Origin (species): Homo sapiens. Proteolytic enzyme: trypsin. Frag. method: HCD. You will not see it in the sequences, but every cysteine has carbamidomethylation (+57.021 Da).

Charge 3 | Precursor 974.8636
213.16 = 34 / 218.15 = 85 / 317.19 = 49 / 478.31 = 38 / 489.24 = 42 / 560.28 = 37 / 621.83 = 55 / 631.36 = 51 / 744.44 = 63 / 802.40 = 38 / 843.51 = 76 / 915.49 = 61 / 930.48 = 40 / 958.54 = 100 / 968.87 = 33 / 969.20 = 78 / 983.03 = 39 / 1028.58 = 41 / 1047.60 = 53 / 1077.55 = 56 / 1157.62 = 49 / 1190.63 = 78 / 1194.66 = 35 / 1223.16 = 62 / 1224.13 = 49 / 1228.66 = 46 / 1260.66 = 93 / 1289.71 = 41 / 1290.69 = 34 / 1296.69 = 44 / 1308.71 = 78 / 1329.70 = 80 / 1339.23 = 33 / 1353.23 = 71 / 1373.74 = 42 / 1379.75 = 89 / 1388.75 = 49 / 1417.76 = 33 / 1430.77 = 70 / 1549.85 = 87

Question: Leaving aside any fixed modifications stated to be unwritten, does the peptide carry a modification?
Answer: No, none.

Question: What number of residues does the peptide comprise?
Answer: Residues: 27.

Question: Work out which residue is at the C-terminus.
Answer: K (lysine).

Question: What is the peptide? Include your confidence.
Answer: RDIVFLVDGSSALGLANFNAIRDFIAK
Probability correct: 0.99

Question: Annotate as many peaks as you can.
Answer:
mz,ion
958.54,b_8+
1260.66,b_12+
1379.75,y_12+
1549.85,y_14+
218.15,y_2+
969.20,prec-NH3+++
1308.71,y_11+
843.51,b_7+
1353.23,b_25++
1430.77,b_14+
744.44,b_6+
1223.16,b_23++
621.83,b_12-H2O++
1047.60,y_9+
631.36,b_5+
1388.75,b_26++
1296.69,b_24++
1373.74,b_13+
983.03,y_19++
478.31,y_4+
1194.66,y_10+
213.16,internal-IV
1290.69,y_11-H2O+
968.87,prec-H2O+++

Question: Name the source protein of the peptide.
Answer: Collagen alpha-3(VI) chain (COL6A3, P12111), residues 444 to 470.

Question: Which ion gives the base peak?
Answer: Ion b_8+ is the peak at m/z 958.54: the first 8 residues (RDIVFLVD), charge 1+.

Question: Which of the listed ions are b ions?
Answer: b5, b6, b7, b8, b12, b13, b14, b23, b24, b25 and b26.